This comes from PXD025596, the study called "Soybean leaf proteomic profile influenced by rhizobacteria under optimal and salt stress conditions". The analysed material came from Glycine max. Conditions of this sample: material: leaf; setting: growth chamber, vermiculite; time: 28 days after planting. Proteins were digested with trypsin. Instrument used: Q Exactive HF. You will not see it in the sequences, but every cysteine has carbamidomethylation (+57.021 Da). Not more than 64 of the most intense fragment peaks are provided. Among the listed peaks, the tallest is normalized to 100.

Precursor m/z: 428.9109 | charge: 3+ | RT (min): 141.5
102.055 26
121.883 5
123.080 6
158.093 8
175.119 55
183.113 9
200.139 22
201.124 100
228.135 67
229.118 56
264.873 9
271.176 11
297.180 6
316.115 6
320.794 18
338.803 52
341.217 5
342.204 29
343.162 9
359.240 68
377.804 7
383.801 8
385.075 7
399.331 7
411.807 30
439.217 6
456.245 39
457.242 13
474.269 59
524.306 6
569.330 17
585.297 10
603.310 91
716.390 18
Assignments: {"102.055": "immonium E", "158.093": "y1-NH3", "175.119": "y1", "200.139": "int IN-CO", "201.124": "a2", "228.135": "int IN", "229.118": "b2", "271.176": "y2-NH3", "316.115": "int EDA", "341.217": "int LIN", "342.204": "b3", "359.240": "y3", "439.217": "b4-NH3", "456.245": "b4", "457.242": "y4-NH3", "474.269": "y4", "569.330": "b5", "585.297": "y5-H2O", "603.310": "y5", "716.390": "y6"}
ID: DLINILEDAIR
Confidence: 0.99
Molecular formula: C56H97N15O19 | Calculated mass: 1283.7085 Da | Bond coverage: 8 of 10 | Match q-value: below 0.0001 | Residues the ladder does not order: D1-L2, A9-I10